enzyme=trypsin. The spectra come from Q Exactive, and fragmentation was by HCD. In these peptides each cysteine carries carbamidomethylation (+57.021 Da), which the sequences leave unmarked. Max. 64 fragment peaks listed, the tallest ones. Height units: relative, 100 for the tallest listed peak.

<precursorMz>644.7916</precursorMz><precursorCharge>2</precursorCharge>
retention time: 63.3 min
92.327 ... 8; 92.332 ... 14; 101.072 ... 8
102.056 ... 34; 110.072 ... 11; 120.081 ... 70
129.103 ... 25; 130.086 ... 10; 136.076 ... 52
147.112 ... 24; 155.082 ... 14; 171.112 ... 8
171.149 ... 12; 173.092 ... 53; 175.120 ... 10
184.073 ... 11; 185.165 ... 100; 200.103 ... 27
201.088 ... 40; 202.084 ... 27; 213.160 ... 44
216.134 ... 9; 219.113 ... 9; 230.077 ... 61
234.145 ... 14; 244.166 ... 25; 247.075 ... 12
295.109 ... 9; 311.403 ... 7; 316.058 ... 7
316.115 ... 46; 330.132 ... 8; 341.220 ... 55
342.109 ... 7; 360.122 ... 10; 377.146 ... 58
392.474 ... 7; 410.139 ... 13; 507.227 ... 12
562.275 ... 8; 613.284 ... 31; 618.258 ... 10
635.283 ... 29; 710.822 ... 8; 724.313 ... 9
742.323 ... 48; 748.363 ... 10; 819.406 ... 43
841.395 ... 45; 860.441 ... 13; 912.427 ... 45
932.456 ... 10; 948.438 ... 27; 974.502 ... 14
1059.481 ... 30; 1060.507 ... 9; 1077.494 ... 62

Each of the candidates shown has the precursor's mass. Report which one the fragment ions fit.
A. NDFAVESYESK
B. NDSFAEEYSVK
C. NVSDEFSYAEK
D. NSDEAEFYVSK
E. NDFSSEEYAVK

Candidate A: NDFAVESYESK.

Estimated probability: 99%
Fragment assignments: {"102.056": "immonium E", "120.081": "immonium F", "129.103": "y1-H2O", "130.086": "y1-NH3", "136.076": "immonium Y", "147.112": "y1", "202.084": "a2", "216.134": "y2-H2O", "230.077": "b2", "234.145": "y2", "360.122": "b3-NH3", "377.146": "b3", "613.284": "y5", "724.313": "y6-H2O", "742.323": "y6", "841.395": "y7", "912.427": "y8"}
Likely also present: LVEEAIQCAEK, charge 2, m/z 645.33; its peaks: b2 213.160, y4 507.227, y5 635.283, y6 748.363, y7 819.406, y9 1077.494